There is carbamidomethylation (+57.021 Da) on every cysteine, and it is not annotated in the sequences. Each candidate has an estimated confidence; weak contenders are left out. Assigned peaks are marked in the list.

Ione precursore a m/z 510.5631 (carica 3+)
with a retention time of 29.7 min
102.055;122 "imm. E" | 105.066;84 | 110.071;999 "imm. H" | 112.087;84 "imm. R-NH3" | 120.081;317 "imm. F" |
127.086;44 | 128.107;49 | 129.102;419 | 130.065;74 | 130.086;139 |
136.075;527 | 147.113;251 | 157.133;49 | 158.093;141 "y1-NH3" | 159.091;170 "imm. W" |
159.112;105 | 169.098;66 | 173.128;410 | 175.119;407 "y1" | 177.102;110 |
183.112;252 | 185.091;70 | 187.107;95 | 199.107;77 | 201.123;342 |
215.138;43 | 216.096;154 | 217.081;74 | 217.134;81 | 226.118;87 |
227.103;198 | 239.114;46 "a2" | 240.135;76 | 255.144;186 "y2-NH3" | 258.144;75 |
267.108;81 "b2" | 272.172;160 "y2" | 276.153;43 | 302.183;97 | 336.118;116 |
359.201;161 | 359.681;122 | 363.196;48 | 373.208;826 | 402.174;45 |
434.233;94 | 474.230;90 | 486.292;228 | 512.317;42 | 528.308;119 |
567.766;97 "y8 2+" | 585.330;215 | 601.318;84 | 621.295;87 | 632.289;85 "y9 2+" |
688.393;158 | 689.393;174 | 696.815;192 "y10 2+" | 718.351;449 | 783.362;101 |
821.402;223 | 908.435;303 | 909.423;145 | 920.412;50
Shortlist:
- HEEDREEFWPR (99%)
Mods: none | Elemental formula: C67H92N20O22 | Calculated mass: 1528.6695 Da | Explained intensity: 28% | Bonds covered: 5 of 10 | Protein's organism: Phaeodactylum tricornutum | Observed mass: 1528.667 Da | Stretches of unproven order: D4-W9
Apparently also in the isolation window: LSGYDLPEK (2+), giving y1 147.11, b2 201.12, b3 258.14, y2 276.15, y3 373.21, y4 486.29, y5 601.32, y7 821.40, y8 908.44

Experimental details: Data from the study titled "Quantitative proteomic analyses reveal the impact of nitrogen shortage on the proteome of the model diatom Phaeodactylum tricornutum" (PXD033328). The sample material stems from Phaeodactylum tricornutum. Sample details: strain: Pt1 CCMP2561; material: cells; time: 7 days. Enzyme used for proteolysis: trypsin. Run on Q Exactive HF, fragmented with HCD.